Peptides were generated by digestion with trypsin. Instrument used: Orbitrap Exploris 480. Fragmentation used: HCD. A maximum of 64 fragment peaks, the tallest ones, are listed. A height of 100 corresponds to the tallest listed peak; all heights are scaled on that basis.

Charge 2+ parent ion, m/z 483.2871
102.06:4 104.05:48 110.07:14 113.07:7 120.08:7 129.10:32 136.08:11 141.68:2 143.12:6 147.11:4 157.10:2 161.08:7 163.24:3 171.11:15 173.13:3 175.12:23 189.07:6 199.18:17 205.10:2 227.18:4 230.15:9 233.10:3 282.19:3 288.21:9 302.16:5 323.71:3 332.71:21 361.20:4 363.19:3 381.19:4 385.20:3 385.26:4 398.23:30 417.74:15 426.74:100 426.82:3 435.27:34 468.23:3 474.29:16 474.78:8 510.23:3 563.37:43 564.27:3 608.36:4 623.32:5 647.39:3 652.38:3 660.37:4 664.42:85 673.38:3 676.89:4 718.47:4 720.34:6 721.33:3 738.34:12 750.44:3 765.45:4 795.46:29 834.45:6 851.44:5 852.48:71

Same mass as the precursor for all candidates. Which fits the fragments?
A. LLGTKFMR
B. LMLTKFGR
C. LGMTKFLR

C fits best. How many b and y ions does each candidate match? 4 for A, 4 for B and 13 for C.

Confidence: 0.99
Ion assignments:
mz,ion
426.74,y7(2+)
664.42,y5
852.48,y7
104.05,immonium M
563.37,y4
435.27,y3
398.23,y6(2+)
795.46,y6
175.12,y1
332.71,y5(2+)
474.29,parent-H2O(2+)
171.11,b2
417.74,y7-H2O(2+)
230.15,int. TK
288.21,y2
120.08,immonium F
161.08,int. GM-CO
143.12,a2
189.07,int. GM
302.16,b3
233.10,int. MT
282.19,y4(2+)
647.39,y5-NH3
323.71,y5-H2O(2+)
205.10,int. MT-CO